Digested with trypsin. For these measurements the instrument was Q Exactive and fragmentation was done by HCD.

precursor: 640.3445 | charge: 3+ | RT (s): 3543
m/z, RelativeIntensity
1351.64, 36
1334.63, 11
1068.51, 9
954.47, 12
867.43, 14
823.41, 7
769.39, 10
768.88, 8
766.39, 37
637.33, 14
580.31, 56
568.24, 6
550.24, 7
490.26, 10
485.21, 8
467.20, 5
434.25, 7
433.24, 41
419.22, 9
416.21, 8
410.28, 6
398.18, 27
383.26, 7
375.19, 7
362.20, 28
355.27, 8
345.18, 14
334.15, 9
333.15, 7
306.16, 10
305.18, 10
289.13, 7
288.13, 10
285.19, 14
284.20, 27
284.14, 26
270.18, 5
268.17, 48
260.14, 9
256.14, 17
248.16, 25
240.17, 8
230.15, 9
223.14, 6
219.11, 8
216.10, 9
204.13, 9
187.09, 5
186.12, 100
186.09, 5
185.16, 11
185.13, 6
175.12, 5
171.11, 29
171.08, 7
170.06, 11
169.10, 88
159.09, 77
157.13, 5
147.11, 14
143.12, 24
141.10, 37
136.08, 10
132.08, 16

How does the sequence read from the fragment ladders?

The precursor sits at m/z 640.3445 with charge 3+, so the neutral mass is 1918.012 Da.

Beginning at water plus a proton (19.018), read the y ions from the C-terminus:
y1 147.11: +128.09 = K
y2 248.16: +101.05 = T
y3 362.20: +114.04 = N
y4 433.24: +71.04 = A
y5 580.31: +147.07 = F
y6 766.39: +186.08 = W
y7 867.43: +101.04 = T
y8 954.47: +87.04 = S
y9 1068.51: +114.04 = N
y11 1351.64: +283.13 = a gap (could be P + W, in either order)
From the final y ion to the full peptide (MH+): 567.38 = a gap, left open

b ladder, read from the N-terminal end, beginning with a proton (1.007):
b2 171.11: +170.10 = a gap (could be A + V, or G + L/I, in either order)
b3 284.20: +113.09 = L/I
b4 383.26: +99.06 = V

From b 383.26, y 1351.64 and the neutral mass: 185.13 = K(+57.02)

Reading, N- to C-terminus: <gap 170.10>LVK(+57.02)<gap 283.13>NSTWFANTK (unresolved stretches are given as masses). L is written for L/I.

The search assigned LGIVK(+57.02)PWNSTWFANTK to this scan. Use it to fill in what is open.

The gap of 170.10 is LG, calculated 170.106.
The gap of 283.13 is PW, calculated 283.132.
Calculated mass 1918.010 Da; observed 1918.012 Da.

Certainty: probable
Peak identities:
147.11,y1
248.16,y2
362.20,y3
433.24,y4
580.31,y5
766.39,y6
867.43,y7
954.47,y8
1068.51,y9
1351.64,y11
768.88,y12^2+
171.11,b2
284.20,b3
383.26,b4
230.15,y2-18
345.18,y3-17
416.21,y4-17
375.19,y6-17^2+
1334.63,y11-17
143.12,a2
355.27,a4
186.09,int AN
216.10,int NT
219.11,int FA
256.14,int PW-28
260.14,int TW-28
270.18,int GIV
284.14,int PW
285.19,int VK(+57.02)
288.13,int TW
306.16,int WF-28
333.15,int FAN
334.15,int WF
398.18,int PWN
485.21,int PWNS
159.09,imm. W
769.39,y12^2+ M+1